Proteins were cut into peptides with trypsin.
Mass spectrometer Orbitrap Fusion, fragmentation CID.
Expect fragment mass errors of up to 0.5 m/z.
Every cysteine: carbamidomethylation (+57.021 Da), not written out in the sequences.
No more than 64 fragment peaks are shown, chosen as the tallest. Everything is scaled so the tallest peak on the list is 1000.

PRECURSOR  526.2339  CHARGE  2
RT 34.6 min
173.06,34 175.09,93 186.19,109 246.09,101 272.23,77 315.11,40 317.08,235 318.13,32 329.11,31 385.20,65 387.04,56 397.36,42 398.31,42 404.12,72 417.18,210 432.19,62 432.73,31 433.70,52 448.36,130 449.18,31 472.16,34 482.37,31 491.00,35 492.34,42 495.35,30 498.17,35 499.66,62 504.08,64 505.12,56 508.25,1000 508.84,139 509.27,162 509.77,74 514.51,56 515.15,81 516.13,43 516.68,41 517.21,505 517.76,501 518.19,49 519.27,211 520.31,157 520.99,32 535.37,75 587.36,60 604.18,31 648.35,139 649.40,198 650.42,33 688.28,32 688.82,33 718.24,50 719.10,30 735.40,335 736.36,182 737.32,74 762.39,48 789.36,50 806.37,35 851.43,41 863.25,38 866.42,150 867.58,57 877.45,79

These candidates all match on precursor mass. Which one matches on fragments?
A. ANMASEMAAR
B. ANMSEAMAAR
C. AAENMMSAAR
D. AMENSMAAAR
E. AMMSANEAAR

Answer B: ANMSEAMAAR. Matched b and y ions: 12 for A, 15 for B, 12 for C, 8 for D and 9 for E.

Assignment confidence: 99%
Fragment ions: 175.09 y1, 186.19 b2, 246.09 y2, 317.08 b3 or y3, 387.04 b4-NH3, 404.12 b4, 448.36 y4, 449.18 y4 isotope, 515.15 b5-H2O, 517.21 parent-H2O^2, 519.27 y5, 604.18 b6, 648.35 y6, 735.40 y7, 736.36 y7 isotope, 789.36 b8-NH3, 806.37 b8, 866.42 y8, 867.58 y8 isotope, 877.45 b9